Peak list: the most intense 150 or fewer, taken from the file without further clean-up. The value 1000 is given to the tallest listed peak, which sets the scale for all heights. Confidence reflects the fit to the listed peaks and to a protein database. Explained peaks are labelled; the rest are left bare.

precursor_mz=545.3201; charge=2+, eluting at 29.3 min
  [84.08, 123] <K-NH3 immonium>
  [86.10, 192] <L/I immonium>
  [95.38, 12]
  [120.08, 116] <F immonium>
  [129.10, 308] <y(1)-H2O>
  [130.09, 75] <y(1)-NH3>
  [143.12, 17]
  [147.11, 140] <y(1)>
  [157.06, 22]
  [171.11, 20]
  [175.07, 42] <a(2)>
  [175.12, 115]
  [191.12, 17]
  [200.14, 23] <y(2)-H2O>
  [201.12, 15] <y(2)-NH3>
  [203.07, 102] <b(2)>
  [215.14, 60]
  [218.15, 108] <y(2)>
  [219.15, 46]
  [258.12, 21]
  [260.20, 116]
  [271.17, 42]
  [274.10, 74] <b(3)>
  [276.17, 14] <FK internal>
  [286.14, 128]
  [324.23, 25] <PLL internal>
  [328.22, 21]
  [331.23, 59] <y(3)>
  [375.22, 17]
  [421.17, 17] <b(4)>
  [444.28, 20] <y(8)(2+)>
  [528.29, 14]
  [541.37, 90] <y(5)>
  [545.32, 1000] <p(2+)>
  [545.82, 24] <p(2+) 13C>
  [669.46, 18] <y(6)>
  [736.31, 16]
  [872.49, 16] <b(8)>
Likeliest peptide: SDAFKPLLAK - 0.99
PTMs: none; Chemical formula: C51H84N12O14; Matched intensity: 79%; Cleavages seen: 7 of 9; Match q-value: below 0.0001; From protein: Anthranilate phosphoribosyltransferase (trpD, B8GWP8); Position in protein: 2-11; Observed mass: 1088.626 Da; Residues whose order the peaks leave open: S1-D2, P6-L7

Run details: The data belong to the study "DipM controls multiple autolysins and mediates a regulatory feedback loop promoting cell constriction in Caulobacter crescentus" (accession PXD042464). This sample is of Caulobacter vibrioides origin. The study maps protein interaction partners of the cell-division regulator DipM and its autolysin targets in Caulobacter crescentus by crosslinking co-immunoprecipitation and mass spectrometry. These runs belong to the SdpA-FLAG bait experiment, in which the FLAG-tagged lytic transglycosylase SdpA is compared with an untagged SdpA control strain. Sample conditions: strain: NA1000 derivative; material: cells; extract: anti-FLAG co-immunoprecipitation after formaldehyde crosslinking. Protein cleavage by trypsin. Fragment spectra were generated by HCD and measured on Q Exactive Plus.